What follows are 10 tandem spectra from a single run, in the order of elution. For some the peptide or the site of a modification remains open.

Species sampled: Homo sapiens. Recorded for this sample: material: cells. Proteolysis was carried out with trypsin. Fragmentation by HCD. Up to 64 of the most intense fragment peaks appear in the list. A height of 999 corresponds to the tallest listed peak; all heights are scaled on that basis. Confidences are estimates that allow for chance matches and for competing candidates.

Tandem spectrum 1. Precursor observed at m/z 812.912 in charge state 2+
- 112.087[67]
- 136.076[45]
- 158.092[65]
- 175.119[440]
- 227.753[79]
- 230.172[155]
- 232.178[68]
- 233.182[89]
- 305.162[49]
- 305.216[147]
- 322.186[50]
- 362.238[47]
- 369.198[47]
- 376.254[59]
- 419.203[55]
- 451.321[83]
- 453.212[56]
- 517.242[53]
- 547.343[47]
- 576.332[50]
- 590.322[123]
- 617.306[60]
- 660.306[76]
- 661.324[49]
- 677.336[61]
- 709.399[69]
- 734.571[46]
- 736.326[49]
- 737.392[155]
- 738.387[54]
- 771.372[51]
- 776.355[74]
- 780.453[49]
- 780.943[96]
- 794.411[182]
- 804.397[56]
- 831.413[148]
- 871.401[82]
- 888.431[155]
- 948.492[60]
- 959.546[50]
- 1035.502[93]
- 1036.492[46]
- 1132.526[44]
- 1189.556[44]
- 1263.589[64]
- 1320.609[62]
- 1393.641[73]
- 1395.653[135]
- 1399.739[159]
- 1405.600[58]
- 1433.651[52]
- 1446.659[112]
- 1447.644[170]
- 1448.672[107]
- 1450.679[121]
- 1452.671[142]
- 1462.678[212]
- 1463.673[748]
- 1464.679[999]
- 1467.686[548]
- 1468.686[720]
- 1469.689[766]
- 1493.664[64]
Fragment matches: imm R-NH3 = 112.087, y1-NH3 = 158.092, y1 = 175.119, y2-NH3 = 305.162, tag ion = 305.216, y2 = 322.186, b1 = 362.238, y3-NH3 = 419.203, b4 = 590.322, y6-NH3 = 660.306, y6 = 677.336, a5 = 709.399, b5 = 737.392, b6 = 794.411, parent-NH3++ = 804.397, y8 = 831.413, y9-NH3 = 871.401, y9 = 888.431, b8 = 948.492, y10 = 1035.502, y11-NH3 = 1132.526, y13 = 1263.589
Top candidate: (+304.21)-GGGNFGPGPGSNFR
ID confidence: 0.99
Close rivals: none found
Elemental formula: C65[13C]7H106N20[15N]2O21; Intensity explained: 25%; Taxon: Homo sapiens

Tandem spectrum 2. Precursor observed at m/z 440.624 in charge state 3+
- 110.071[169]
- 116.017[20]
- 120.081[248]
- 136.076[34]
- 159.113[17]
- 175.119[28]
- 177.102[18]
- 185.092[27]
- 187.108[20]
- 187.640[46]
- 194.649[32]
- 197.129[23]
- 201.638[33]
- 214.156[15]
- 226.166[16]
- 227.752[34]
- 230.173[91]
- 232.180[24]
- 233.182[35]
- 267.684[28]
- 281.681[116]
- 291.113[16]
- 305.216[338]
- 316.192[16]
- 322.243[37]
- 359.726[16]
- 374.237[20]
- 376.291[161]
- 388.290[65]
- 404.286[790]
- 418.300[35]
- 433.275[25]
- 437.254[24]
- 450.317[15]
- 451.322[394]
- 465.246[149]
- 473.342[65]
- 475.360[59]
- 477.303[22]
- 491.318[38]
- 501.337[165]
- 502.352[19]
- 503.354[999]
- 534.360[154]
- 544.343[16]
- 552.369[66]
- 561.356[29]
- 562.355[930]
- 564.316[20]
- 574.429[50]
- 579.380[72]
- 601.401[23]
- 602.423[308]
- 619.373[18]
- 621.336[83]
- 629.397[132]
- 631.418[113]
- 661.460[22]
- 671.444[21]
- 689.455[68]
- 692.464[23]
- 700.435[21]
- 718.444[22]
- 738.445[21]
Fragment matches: int(VS-CO) = 159.113, int(SP) = 185.092, int(VS) = 187.108, y1++ = 226.166, y2++ = 267.684, tag ion = 305.216, y4++ = 359.726, a1 = 376.291, b1 = 404.286, y1 = 451.322, a2 = 475.360, b2 = 503.354, y2 = 534.360, a3 = 574.429, b3 = 602.423, y3 = 631.418, a4 = 661.460, b4-H2O = 671.444, b4 = 689.455, y4-H2O = 700.435, y4 = 718.444
Top candidate: (+304.21)-VVVSPT(-18.01)K(+304.21)
ID confidence: 0.90
Close rivals: none found
Elemental formula: C49[13C]14H108N10[15N]4O15; Intensity explained: 54%; Taxon: Homo sapiens

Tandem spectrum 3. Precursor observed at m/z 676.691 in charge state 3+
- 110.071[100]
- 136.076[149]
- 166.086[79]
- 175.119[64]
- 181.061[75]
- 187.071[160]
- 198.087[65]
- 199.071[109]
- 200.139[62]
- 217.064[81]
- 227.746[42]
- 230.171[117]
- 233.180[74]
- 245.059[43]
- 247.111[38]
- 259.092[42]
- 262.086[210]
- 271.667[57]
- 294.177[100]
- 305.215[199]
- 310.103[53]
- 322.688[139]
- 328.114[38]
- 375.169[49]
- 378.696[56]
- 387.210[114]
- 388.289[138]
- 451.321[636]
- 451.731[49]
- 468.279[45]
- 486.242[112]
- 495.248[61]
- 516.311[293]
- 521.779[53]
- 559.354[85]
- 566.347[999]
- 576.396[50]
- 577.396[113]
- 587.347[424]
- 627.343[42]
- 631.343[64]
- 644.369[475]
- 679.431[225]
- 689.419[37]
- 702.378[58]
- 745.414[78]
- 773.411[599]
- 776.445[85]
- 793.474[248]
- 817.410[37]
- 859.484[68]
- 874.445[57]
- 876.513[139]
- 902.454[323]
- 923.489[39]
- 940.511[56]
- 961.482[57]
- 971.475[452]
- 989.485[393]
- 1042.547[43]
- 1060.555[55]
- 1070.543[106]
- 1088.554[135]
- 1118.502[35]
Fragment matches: int(GE) = 187.071, int(VM(+15.99)) = 247.111, int(EE) = 259.092, int(M(+15.99)N) = 262.086, tag ion = 305.215, int(M(+15.99)NL) = 375.169, y1 = 451.321, b2 = 516.311, a3 = 559.354, y2 = 566.347, b3 = 587.347, b4-NH3 = 627.343, b4 = 644.369, y3 = 679.431, a5 = 745.414, b5 = 773.411, y4-NH3 = 776.445, y4 = 793.474, y5-CH4SO = 876.513, b6 = 902.454, y5-NH3 = 923.489, y5 = 940.511, b7-H2O = 971.475, b7 = 989.485, a8 = 1060.555, b8-H2O = 1070.543, b8 = 1088.554
Top candidate: (+304.21)-PNAGEESVM(+15.99)NLDK(+304.21)
ID confidence: 0.99
Close rivals: none found
Elemental formula: C73[13C]14H144N18[15N]4O30S; Intensity explained: 71%; Taxon: Homo sapiens

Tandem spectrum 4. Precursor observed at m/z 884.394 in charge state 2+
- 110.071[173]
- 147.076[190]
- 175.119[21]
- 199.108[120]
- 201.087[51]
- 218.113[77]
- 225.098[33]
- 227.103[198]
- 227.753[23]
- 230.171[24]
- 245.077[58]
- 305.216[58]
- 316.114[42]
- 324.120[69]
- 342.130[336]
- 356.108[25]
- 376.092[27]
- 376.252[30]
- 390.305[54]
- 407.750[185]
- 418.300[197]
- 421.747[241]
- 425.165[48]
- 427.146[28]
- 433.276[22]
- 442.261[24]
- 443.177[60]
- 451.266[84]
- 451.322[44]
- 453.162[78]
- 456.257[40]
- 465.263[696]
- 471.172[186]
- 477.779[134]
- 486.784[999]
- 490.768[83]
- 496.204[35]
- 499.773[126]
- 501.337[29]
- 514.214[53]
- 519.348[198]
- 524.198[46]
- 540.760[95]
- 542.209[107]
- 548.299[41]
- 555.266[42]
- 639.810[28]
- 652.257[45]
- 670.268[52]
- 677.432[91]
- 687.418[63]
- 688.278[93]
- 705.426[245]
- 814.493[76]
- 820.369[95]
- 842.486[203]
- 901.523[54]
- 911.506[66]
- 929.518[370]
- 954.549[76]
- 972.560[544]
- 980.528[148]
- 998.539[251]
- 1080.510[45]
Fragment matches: imm H = 110.071, y1 = 147.076, y2-NH3 = 201.087, y2 = 218.113, tag ion = 305.216, int(DEA) = 316.114, int(PED-H2O) = 324.120, int(PED) = 342.130, int(HSC(+47.98)) = 376.092, a1 = 390.305, b1 = 418.300, int(PEDE) = 471.172, b2-H2O = 501.337, b2 = 519.348, b6++ = 540.760, int(PEDEA) = 542.209, y6-H2O = 670.268, a3 = 677.432, b3-H2O = 687.418, y6 = 688.278, b3 = 705.426, a4 = 814.493, b4 = 842.486, a5 = 901.523, b5-H2O = 911.506, b5 = 929.518, b6 = 1080.510
Top candidate: (+304.21)-LTWHSC(+47.98)PEDEAQ
ID confidence: 0.90
Close rivals: none found
Elemental formula: C68[13C]7H111N17[15N]2O28S; Intensity explained: 40%; Taxon: Homo sapiens

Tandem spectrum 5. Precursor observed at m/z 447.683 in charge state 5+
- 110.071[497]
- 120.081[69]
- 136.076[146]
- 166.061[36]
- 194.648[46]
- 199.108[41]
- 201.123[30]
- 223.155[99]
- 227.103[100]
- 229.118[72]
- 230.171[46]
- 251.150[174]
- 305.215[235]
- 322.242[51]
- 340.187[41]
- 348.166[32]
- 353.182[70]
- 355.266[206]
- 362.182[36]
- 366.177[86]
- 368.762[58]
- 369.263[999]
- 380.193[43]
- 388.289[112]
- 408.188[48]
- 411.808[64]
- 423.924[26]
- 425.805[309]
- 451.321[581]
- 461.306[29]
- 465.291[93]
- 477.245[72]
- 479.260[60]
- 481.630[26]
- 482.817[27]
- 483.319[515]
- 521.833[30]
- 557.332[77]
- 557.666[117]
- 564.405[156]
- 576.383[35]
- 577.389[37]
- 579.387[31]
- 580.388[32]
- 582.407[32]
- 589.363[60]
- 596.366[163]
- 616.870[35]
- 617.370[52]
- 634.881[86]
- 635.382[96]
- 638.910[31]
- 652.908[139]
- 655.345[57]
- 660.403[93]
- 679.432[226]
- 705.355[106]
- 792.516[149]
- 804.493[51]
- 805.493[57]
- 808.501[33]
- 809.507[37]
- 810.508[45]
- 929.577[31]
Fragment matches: imm H = 110.071, int(PE-CO) = 199.108, int(LD-CO) = 201.123, int(LH-CO) = 223.155, int(PE) = 227.103, int(LD) = 229.118, int(LH) = 251.150, tag ion = 305.215, int(PEL) = 340.187, int(ELH-H2O) = 362.182, int(HLD) = 366.177, b1++ = 369.263, int(ELH) = 380.193, b2++ = 425.805, y1 = 451.321, y5++ = 465.291, int(PELH) = 477.245, int(LHLD) = 479.260, b3++ = 483.319, y6++ = 521.833, b9+++ = 557.332, b9+++ iso1 = 557.666, y2 = 564.405, b5++ = 596.366, y8++ = 634.881, y8++ iso1 = 635.382, b6++ = 652.908, y3 = 679.432, int(PELHLD) = 705.355, y4 = 792.516, y5 = 929.577
Top candidate: (+304.21)-K(+304.21)LDPELHLDIK(+304.21) with an M+1 precursor
ID confidence: 0.99
Close rivals: none found
Elemental formula: C84[13C]21H176N18[15N]6O27; Intensity explained: 75%; Taxon: Homo sapiens

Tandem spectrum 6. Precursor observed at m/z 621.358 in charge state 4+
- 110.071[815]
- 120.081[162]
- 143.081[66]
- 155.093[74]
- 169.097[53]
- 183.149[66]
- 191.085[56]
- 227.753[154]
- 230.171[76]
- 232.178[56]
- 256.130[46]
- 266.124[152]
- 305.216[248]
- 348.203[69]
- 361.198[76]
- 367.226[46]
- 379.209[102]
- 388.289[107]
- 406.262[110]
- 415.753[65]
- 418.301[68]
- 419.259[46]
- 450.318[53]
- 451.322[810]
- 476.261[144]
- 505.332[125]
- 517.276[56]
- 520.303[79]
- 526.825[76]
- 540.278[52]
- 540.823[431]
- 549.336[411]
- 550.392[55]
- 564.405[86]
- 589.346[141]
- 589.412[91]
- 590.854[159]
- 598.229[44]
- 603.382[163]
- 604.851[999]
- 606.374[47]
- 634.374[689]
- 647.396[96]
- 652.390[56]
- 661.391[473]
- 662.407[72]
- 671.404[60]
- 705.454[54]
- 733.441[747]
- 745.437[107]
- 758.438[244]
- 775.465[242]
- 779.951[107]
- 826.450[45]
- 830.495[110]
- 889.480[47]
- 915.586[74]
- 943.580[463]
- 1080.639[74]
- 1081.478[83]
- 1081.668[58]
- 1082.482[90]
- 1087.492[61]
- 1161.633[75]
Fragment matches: imm H = 110.071, int(PA) = 169.097, int(PAS) = 256.130, int(HQ) = 266.124, tag ion = 305.216, int(PIH) = 348.203, int(IHQ) = 379.209, b1 = 406.262, y1 = 451.322, int(PIHQ) = 476.261, b2 = 505.332, b7++ = 540.823, y2 = 564.405, int(PIHQL) = 589.346, int(PASMN(-17.03)N) = 598.229, b8++ = 604.851, a3 = 606.374, b3 = 634.374, b9-H2O++ = 652.390, b9++ = 661.391, b4 = 733.441, b11++ = 745.437, y4-NH3 = 758.438, y4 = 775.465, b12-H2O++ = 779.951, b5 = 830.495, y5-NH3 = 889.480, a6 = 915.586, b6 = 943.580, b7 = 1080.639, y8 = 1161.633
Top candidate: (+304.21)-TVEVPIHQLPASMN(-17.03)NLK(+304.21)
ID confidence: 0.35
Close rivals: (+304.21)-TVEVPIHQLPASMNN(-17.03)LK(+304.21) (prob. 0.35); something unlisted (prob. 0.30)
The peaks do not settle the modification site.

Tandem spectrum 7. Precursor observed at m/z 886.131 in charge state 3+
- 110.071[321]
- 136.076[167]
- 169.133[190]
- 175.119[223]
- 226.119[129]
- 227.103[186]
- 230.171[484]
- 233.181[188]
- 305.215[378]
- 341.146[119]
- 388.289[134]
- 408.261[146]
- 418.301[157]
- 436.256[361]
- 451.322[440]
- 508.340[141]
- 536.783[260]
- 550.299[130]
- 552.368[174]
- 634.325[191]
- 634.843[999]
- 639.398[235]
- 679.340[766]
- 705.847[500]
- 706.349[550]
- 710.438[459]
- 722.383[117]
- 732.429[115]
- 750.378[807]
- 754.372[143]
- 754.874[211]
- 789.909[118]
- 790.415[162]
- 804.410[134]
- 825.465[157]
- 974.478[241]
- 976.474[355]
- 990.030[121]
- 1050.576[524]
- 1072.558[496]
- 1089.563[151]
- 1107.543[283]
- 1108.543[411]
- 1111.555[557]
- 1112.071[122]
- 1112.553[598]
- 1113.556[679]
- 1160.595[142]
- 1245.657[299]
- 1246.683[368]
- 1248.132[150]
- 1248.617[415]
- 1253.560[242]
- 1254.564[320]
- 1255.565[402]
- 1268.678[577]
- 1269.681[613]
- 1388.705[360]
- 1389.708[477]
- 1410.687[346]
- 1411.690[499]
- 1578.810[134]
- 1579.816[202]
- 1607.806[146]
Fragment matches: -
Top candidate: no reliable match

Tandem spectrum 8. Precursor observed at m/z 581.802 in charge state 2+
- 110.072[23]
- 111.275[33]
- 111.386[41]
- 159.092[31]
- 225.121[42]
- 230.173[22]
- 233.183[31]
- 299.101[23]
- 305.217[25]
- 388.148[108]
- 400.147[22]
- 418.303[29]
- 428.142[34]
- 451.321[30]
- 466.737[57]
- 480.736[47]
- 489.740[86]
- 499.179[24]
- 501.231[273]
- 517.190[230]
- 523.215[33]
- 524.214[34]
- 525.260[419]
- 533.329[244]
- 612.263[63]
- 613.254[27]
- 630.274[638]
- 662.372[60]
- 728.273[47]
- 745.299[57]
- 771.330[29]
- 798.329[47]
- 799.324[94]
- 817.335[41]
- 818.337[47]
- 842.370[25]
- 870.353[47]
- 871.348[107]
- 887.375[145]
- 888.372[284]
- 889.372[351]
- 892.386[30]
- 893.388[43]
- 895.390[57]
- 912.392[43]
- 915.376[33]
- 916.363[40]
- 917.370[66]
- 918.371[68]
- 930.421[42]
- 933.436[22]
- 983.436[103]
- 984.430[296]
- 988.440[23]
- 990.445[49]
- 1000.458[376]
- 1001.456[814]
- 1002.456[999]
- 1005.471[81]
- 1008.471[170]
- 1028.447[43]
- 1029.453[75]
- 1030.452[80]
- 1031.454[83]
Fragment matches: tag ion = 305.217, b1 = 418.303, y4 = 501.231, b2 = 533.329, y5-H2O = 612.263, y5 = 630.274, b3 = 662.372, y6 = 745.299
Top candidate: (+304.21)-IDEFEAL + a sodium ion in place of a proton (+21.982 Da) (site open)
ID confidence: 0.80
Close rivals: something unlisted (prob. 0.20)

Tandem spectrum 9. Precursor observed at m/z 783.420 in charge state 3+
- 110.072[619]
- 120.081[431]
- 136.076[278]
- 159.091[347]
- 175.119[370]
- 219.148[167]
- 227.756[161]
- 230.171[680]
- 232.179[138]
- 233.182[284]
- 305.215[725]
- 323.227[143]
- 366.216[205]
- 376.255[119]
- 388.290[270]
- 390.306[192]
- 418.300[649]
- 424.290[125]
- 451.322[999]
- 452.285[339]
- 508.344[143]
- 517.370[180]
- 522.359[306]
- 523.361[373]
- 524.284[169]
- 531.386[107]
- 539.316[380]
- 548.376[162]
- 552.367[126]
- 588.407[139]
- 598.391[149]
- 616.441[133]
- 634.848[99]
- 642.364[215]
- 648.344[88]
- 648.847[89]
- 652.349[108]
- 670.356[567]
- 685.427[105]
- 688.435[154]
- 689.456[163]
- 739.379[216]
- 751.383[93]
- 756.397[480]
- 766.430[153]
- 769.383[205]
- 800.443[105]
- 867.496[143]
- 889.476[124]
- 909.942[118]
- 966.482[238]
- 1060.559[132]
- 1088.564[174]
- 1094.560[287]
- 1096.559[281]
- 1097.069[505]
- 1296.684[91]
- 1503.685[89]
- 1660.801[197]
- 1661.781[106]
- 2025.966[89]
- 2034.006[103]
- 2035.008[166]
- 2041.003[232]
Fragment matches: imm W = 159.091, tag ion = 305.215, a1 = 390.306, b1 = 418.300, y1 = 451.322, b2 = 531.386, y2 = 552.367, b3 = 588.407, b4 = 689.456, y5 = 867.496
Top candidate: (+304.21)-LLGTPTEEQWPSMTK(+304.21), carrying a sodium ion in place of a proton (+21.982 Da) at an undetermined site
ID confidence: 0.90
Close rivals: none found
Taxon: Homo sapiens

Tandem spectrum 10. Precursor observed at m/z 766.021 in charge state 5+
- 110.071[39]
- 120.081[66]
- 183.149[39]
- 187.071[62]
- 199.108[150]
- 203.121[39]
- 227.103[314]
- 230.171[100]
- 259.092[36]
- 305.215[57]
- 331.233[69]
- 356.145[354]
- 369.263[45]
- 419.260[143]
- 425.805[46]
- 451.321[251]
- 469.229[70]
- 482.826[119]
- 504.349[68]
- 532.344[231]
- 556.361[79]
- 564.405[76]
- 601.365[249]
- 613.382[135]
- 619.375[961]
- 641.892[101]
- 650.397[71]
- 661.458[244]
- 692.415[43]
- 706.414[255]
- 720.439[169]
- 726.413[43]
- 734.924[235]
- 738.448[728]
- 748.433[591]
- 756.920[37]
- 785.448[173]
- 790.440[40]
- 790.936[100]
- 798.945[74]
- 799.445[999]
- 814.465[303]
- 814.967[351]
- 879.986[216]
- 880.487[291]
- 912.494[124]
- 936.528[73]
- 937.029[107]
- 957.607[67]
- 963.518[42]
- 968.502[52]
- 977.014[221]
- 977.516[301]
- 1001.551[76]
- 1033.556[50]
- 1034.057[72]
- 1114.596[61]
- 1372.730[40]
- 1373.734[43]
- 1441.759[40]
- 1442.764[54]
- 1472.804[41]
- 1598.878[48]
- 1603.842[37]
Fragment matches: imm F = 120.081, tag ion = 305.215, y3++ = 331.233, int(EPE) = 356.145, b1++ = 369.263, b2++ = 425.805, y1 = 451.321, int(PEEL) = 469.229, b3++ = 482.826, b4++ = 556.361, y2 = 564.405, b5++ = 613.382, b6++ = 641.892, y8++ = 650.397, y3 = 661.458, b7++ = 706.414, b8-NH3++ = 726.413, b8++ = 734.924, b9-H2O++ = 790.440, b9-NH3++ = 790.936, b9++ = 799.445, y11++ = 814.465, y11++ iso1 = 814.967, y12++ = 879.986, y12++ iso1 = 880.487, b11++ = 912.494, y13++ = 936.528, y13++ iso1 = 937.029, y6 = 957.607, b12-NH3++ = 968.502, b12++ = 977.014, b12++ iso1 = 977.516, b13++ = 1033.556, b13++ iso1 = 1034.057
Top candidate: (+304.21)-K(+304.21)LNFNGEGEPEELMVDNWRPAQPLK(+304.21) with an M+2 precursor
ID confidence: 0.95
Close rivals: none found
Elemental formula: C153[13C]21H274N38[15N]6O49S; Intensity explained: 55%; Taxon: Homo sapiens